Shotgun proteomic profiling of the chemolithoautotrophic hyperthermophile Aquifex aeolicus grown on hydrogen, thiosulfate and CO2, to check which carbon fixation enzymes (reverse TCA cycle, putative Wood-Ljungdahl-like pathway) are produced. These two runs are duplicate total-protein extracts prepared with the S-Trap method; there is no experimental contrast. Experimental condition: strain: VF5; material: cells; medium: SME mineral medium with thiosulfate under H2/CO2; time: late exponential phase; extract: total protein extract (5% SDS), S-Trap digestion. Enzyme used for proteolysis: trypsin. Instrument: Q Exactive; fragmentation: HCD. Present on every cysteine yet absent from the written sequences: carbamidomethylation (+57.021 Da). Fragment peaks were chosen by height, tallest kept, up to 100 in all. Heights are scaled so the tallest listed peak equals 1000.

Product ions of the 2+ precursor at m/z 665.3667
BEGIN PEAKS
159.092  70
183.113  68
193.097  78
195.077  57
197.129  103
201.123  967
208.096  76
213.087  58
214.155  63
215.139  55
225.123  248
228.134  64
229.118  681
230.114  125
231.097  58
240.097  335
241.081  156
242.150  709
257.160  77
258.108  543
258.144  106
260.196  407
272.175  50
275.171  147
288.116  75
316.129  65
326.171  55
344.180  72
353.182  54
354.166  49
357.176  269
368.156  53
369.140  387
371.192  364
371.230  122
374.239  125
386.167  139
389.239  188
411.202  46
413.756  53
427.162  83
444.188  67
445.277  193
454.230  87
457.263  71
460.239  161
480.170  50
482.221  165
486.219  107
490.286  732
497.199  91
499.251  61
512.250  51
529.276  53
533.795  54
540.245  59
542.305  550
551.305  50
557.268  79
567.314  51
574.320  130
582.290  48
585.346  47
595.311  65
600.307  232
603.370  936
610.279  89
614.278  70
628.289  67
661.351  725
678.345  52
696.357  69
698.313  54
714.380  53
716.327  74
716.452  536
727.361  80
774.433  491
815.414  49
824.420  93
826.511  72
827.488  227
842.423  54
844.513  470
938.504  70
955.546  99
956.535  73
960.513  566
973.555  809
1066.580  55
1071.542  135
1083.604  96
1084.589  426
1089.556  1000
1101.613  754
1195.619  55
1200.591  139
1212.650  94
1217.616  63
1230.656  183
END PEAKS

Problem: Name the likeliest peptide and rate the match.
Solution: VEQEQILTELK (confident)

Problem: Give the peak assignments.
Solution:
m/z 260.196: y2+ +LK
m/z 389.239: y3+ +E
m/z 490.286: y4+ +T
m/z 603.370: y5+ +L
m/z 716.452: y6+ +I
m/z 844.513: y7+ +Q
m/z 973.555: y8+ +E
m/z 1101.613: y9+ +Q
m/z 551.305: y9++
m/z 1230.656: y10+ +E
m/z 229.118: b2+ +VE
m/z 357.176: b3+ +Q
m/z 486.219: b4+ +E
m/z 614.278: b5+ +Q
m/z 727.361: b6+ +I
m/z 371.230: y3-H2O+
m/z 827.488: y7-NH3+
m/z 413.756: y7-H2O++
m/z 955.546: y8-H2O+
m/z 956.535: y8-NH3+
m/z 1083.604: y9-H2O+
m/z 1084.589: y9-NH3+
m/z 542.305: y9-H2O++
m/z 1212.650: y10-H2O+
m/z 201.123: a2+
m/z 197.129: LT-H2O internal
m/z 213.087: TE-H2O internal
m/z 214.155: QI-CO internal
m/z 215.139: LT internal
m/z 230.114: EQ-CO internal
m/z 231.097: TE internal
m/z 240.097: EQ-H2O internal
m/z 242.150: QI internal
m/z 258.108: EQ internal
m/z 326.171: LTE-H2O internal
m/z 344.180: LTE internal
m/z 353.182: EQI-H2O internal
m/z 368.156: QEQ-H2O internal
m/z 371.192: EQI internal
m/z 386.167: QEQ internal
m/z 457.263: ILTE internal
m/z 499.251: QEQI internal

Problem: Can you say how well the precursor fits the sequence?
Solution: The m/z should be 665.3666 in theory, so the error is +0.1 ppm.

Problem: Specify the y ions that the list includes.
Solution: y2, y3, y4, y5, y6, y7, y8, y9 and y10.

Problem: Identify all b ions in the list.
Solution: b2, b3, b4, b5 and b6.

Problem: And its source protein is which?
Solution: Small ribosomal subunit protein bS21 (rpsU, O67028), residues 23 to 33.